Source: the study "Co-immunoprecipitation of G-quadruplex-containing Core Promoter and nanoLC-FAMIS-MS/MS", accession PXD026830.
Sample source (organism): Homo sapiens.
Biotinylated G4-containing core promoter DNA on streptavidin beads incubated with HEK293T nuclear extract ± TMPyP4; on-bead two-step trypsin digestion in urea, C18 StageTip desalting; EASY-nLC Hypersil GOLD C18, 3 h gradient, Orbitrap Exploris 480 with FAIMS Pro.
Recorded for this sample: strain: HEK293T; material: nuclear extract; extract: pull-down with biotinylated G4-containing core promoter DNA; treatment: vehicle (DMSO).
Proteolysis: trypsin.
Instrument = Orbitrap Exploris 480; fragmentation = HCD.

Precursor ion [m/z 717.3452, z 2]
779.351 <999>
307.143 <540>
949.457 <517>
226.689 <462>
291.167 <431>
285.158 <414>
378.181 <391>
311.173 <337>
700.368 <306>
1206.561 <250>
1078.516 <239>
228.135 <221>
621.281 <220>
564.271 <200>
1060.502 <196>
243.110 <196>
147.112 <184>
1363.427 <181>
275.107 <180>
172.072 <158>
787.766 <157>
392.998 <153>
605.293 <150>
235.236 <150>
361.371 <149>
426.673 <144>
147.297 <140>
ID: INGAEGIGTGWAC[+57.0215]K 99%
PTMs: carbamidomethylation on C13
Calculated mass: 1432.6769 Da
Intensity explained: 56%
Bonds covered: 8 of 13
Neutral mass: 1432.676 Da
Specificity: one end was not made by the enzyme
Order not shown by the fragments: I1-N2, A4-E5, G6-I7, G8-T9, G10-W11
Marked peaks:
m/z 147.112: y1
m/z 307.143: y2
m/z 378.181: y3
m/z 621.281: y5
m/z 779.351: y7
m/z 949.457: y9
m/z 1206.561: y12
m/z 228.135: b2
m/z 285.158: b3
m/z 1060.502: y10-H2O
m/z 172.072: int. NG
m/z 243.110: int. NGA